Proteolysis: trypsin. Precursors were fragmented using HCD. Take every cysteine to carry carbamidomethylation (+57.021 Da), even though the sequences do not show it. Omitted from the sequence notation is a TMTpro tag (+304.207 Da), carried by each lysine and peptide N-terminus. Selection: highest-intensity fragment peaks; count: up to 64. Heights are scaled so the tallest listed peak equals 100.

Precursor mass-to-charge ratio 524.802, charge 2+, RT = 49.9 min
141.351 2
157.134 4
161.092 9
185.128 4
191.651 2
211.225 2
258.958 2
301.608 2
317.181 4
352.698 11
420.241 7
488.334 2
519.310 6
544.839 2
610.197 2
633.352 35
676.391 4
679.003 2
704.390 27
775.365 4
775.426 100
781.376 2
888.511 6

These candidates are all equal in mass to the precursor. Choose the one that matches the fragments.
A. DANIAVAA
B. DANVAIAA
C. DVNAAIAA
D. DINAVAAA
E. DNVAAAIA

C
Count the b and y ions that match: 3 for A, 5 for B, 7 for C, 3 for D and 4 for E.

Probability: 99%
Peak annotations: 157.134 is int AI-CO, 161.092 is y2, 185.128 is int AI, 420.241 is b1, 519.310 is b2, 633.352 is b3, 676.391 is a4, 704.390 is b4, 775.426 is b5, 888.511 is b6